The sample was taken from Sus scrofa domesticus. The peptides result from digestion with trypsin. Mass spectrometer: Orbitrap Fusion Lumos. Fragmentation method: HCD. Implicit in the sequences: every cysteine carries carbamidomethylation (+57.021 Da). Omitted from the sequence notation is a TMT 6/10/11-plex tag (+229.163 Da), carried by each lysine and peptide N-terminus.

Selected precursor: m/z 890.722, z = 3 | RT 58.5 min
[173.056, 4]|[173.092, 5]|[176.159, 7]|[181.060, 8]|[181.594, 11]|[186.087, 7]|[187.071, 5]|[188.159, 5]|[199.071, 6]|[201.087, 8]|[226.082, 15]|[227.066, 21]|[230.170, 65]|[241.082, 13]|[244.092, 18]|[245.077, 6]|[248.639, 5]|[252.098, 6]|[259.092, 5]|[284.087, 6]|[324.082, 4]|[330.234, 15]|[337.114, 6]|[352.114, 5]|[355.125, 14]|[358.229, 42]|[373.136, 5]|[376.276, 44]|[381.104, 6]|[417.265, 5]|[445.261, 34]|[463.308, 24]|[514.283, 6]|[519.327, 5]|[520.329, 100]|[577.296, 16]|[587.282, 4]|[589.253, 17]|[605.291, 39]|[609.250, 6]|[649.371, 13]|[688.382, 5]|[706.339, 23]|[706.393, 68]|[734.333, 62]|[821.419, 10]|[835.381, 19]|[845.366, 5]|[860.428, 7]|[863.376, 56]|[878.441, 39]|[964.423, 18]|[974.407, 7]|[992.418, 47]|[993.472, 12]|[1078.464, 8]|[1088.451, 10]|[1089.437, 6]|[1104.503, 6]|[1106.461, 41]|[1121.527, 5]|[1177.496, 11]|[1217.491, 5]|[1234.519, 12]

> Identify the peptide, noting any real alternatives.
QSCEEENAGAEDQDGDGEGSK [0.99]

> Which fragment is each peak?
520.329 -> y3 | 706.393 -> y5 | 230.170 -> intact tag | 734.333 -> b4 | 863.376 -> b5 | 992.418 -> b6 | 376.276 -> y1 | 358.229 -> b1 | 1106.461 -> b7 | 605.291 -> b3 | 878.441 -> y7 | 445.261 -> b2 | 463.308 -> y2 | 706.339 -> a4 | 227.066 -> int. ED-H2O | 835.381 -> a5 | 964.423 -> a6 | 244.092 -> int. EN | 577.296 -> a3 | 330.234 -> a1 | 226.082 -> int. EN-H2O | 355.125 -> int. EEN-H2O | 241.082 -> int. EE-H2O | 649.371 -> y4 | 1234.519 -> b9 | 993.472 -> y8 | 1177.496 -> b8 | 821.419 -> y6 | 1088.451 -> b7-H2O | 201.087 -> int. AE | 1078.464 -> a7 | 186.087 -> int. NA | 860.428 -> y7-H2O | 974.407 -> b6-H2O | 245.077 -> int. ED | 1104.503 -> y9-NH3 | 1089.437 -> b7-NH3 | 1217.491 -> b9-NH3 | 1121.527 -> y9 | 845.366 -> b5-H2O | 259.092 -> int. EE | 417.265 -> a2 | 187.071 -> int. GE | 373.136 -> int. EEN | 173.092 -> int. AE-CO | 688.382 -> y5-H2O | 173.056 -> int. DG | 587.282 -> b3-H2O

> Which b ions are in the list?
b1, b2, b3, b4, b5, b6, b7, b8 and b9.